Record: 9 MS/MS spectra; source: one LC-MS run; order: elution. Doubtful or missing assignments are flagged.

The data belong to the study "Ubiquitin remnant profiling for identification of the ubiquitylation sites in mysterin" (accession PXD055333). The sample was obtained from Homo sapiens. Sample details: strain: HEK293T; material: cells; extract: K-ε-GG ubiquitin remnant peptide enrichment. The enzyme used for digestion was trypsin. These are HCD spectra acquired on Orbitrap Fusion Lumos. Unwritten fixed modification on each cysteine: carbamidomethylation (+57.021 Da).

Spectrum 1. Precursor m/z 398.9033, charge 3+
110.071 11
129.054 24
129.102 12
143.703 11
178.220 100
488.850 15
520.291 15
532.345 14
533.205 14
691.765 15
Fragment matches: none
Best match: none found

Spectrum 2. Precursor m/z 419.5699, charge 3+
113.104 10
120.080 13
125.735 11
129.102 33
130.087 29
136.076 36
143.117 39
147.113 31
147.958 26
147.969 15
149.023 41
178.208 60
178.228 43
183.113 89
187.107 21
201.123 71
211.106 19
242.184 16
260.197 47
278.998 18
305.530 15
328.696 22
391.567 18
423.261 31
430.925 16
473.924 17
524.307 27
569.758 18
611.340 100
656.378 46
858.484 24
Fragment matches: none
Best match: unidentified

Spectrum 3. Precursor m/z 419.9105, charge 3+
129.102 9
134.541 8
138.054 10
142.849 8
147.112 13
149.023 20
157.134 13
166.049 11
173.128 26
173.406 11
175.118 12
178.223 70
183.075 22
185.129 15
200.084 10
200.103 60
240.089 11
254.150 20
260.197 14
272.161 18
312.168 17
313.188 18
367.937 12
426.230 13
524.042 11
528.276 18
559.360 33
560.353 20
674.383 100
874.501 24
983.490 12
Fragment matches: none
Best match: no peptide assigned

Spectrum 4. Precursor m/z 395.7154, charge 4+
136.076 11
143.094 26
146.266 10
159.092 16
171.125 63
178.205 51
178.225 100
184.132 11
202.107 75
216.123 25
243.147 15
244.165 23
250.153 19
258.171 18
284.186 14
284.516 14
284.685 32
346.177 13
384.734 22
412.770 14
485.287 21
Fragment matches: none
Best match: not identified

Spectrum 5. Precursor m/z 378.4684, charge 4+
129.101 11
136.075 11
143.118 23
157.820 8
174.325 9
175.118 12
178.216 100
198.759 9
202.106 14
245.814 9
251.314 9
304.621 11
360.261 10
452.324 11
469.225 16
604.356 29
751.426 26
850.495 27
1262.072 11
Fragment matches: none
Best match: no reliable match

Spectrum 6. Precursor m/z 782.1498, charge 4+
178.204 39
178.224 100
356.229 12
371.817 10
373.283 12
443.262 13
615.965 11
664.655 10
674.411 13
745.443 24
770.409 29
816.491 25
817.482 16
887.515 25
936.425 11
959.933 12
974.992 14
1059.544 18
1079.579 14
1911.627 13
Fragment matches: none
Best match: not identified

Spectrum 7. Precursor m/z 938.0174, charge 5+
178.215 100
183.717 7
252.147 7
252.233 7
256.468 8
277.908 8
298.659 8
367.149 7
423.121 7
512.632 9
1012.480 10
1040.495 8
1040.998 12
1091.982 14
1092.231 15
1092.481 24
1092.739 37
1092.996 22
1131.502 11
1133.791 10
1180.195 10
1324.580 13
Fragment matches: none
Best match: no reliable match

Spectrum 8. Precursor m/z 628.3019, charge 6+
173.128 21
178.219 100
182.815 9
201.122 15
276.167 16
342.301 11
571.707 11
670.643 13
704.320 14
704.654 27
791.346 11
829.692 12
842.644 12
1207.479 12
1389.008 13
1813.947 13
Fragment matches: none
Best match: unidentified

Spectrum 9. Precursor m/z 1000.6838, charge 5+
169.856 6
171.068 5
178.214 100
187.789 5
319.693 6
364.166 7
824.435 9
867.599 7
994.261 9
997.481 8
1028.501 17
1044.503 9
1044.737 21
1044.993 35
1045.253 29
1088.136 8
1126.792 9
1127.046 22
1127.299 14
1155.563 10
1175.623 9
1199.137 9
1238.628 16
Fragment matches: none
Best match: none found